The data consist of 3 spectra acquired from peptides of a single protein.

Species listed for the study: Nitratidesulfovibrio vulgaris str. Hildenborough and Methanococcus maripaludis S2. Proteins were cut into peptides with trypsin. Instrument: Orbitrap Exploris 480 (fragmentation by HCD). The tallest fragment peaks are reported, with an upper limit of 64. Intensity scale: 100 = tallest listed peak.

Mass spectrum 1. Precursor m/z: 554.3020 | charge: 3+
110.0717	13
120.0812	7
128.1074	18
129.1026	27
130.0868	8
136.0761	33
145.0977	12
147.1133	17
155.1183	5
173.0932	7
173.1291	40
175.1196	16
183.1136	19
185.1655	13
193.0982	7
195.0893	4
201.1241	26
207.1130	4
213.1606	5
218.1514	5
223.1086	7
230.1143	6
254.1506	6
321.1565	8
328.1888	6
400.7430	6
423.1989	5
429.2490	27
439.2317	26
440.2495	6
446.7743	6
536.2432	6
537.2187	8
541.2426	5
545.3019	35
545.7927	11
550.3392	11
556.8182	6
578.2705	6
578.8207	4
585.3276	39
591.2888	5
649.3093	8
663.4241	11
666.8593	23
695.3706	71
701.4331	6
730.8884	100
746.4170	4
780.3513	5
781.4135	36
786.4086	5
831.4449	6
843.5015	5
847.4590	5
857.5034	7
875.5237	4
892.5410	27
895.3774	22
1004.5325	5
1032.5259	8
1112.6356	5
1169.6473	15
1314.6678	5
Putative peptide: VTAGYGGYPRPLPGGAK
Chance of being right: 0.99
Peak assignments:
110.0717	13	?
120.0812	7	?
128.1074	18	?
129.1026	27	y1-H2O
130.0868	8	y1-NH3
136.0761	33	immonium Y
145.0977	12	internal TA-CO
147.1133	17	y1
155.1183	5	?
173.0932	7	internal TA
173.1291	40	a2
175.1196	16	?
183.1136	19	b2-H2O
185.1655	13	?
193.0982	7	?
195.0893	4	?
201.1241	26	b2
207.1130	4	?
213.1606	5	?
218.1514	5	y2
223.1086	7	?
230.1143	6	internal TAG
254.1506	6	b3-H2O
321.1565	8	?
328.1888	6	?
400.7430	6	?
423.1989	5	?
429.2490	27	y5
439.2317	26	?
440.2495	6	?
446.7743	6	y9^2+
536.2432	6	?
537.2187	8	?
541.2426	5	?
545.3019	35	?
545.7927	11	?
550.3392	11	?
556.8182	6	y11^2+
578.2705	6	?
578.8207	4	?
585.3276	39	y12^2+
591.2888	5	?
649.3093	8	?
663.4241	11	?
666.8593	23	y13^2+
695.3706	71	y14^2+
701.4331	6	?
730.8884	100	y15^2+
746.4170	4	?
780.3513	5	?
781.4135	36	y16^2+
786.4086	5	?
831.4449	6	?
843.5015	5	?
847.4590	5	?
857.5034	7	?
875.5237	4	?
892.5410	27	y9
895.3774	22	?
1004.5325	5	?
1032.5259	8	?
1112.6356	5	y11
1169.6473	15	y12
1314.6678	5	?

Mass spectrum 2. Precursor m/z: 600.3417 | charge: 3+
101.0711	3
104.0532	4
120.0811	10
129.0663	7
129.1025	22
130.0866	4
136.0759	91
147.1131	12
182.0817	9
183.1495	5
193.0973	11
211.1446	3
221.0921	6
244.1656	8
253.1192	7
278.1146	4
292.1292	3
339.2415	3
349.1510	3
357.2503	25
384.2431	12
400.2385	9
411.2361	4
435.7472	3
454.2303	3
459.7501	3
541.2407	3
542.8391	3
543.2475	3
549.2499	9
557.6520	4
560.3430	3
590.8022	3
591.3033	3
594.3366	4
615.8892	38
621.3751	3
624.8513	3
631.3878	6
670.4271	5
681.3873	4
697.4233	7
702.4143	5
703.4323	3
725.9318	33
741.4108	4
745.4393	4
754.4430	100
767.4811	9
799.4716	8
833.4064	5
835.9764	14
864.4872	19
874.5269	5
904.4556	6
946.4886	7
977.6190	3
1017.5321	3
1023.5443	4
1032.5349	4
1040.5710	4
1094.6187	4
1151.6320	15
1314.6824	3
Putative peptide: AGYGGYPRPLPGGAKPIK
Chance of being right: 0.99
Peak assignments:
101.0711	3	a2
104.0532	4	?
120.0811	10	?
129.0663	7	b2
129.1025	22	y1-H2O
130.0866	4	y1-NH3
136.0759	91	immonium Y
147.1131	12	y1
182.0817	9	?
183.1495	5	internal PL-CO
193.0973	11	internal GY-CO
211.1446	3	internal PL
221.0921	6	internal GY
244.1656	8	?
253.1192	7	?
278.1146	4	internal GYG
292.1292	3	b3
339.2415	3	y3-H2O
349.1510	3	b4
357.2503	25	y3
384.2431	12	y8^2+
400.2385	9	?
411.2361	4	internal PGGAK
435.7472	3	?
454.2303	3	?
459.7501	3	?
541.2407	3	?
542.8391	3	?
543.2475	3	?
549.2499	9	?
557.6520	4	y16^3+
560.3430	3	?
590.8022	3	?
591.3033	3	?
594.3366	4	parent-H2O^3+
615.8892	38	y12^2+
621.3751	3	?
624.8513	3	?
631.3878	6	?
670.4271	5	y7
681.3873	4	?
697.4233	7	y13^2+
702.4143	5	?
703.4323	3	?
725.9318	33	y14^2+
741.4108	4	?
745.4393	4	?
754.4430	100	y15^2+
767.4811	9	y8
799.4716	8	?
833.4064	5	?
835.9764	14	y16^2+
864.4872	19	y17^2+
874.5269	5	?
904.4556	6	?
946.4886	7	?
977.6190	3	y10
1017.5321	3	?
1023.5443	4	?
1032.5349	4	b10
1040.5710	4	?
1094.6187	4	?
1151.6320	15	?
1314.6824	3	?

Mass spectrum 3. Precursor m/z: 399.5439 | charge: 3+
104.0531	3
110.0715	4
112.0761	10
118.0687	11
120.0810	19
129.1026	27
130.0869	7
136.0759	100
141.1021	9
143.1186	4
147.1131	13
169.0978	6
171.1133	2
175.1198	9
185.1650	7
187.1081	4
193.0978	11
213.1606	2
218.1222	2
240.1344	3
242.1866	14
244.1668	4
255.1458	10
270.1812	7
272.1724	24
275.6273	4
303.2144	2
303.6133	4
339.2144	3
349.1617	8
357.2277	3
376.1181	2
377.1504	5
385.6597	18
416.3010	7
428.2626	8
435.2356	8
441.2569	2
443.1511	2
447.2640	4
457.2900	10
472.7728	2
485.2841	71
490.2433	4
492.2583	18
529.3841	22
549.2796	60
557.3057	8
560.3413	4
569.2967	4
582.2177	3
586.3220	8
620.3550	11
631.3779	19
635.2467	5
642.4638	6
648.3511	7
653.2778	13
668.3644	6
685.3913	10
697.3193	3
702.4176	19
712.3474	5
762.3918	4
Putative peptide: RVTAGYGGYPR
Chance of being right: 0.99
Peak assignments:
104.0531	3	?
110.0715	4	?
112.0761	10	?
118.0687	11	?
120.0810	19	b2-NH3^2+
129.1026	27	?
130.0869	7	?
136.0759	100	immonium Y
141.1021	9	?
143.1186	4	?
147.1131	13	?
169.0978	6	?
171.1133	2	?
175.1198	9	y1
185.1650	7	?
187.1081	4	?
193.0978	11	?
213.1606	2	?
218.1222	2	y3^2+
240.1344	3	?
242.1866	14	?
244.1668	4	?
255.1458	10	y2-NH3
270.1812	7	?
272.1724	24	y2
275.6273	4	?
303.2144	2	?
303.6133	4	?
339.2144	3	b3-H2O
349.1617	8	?
357.2277	3	b3
376.1181	2	?
377.1504	5	?
385.6597	18	?
416.3010	7	?
428.2626	8	b4
435.2356	8	y3
441.2569	2	?
443.1511	2	?
447.2640	4	?
457.2900	10	a5
472.7728	2	?
485.2841	71	b5
490.2433	4	?
492.2583	18	y4
529.3841	22	?
549.2796	60	y5
557.3057	8	?
560.3413	4	?
569.2967	4	?
582.2177	3	?
586.3220	8	?
620.3550	11	a6
631.3779	19	?
635.2467	5	?
642.4638	6	?
648.3511	7	b6
653.2778	13	?
668.3644	6	?
685.3913	10	?
697.3193	3	?
702.4176	19	?
712.3474	5	y6
762.3918	4	b8

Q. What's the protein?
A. Large ribosomal subunit protein eL42 (rpl44e, Q6LWK0, Methanococcus maripaludis).

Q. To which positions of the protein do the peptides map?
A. RVTAGYGGYPR (42-52), VTAGYGGYPRPLPGGAK (43-59), AGYGGYPRPLPGGAKPIK (45-62).

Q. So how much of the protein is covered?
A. Coverage by residue: 21 of 93 (23%).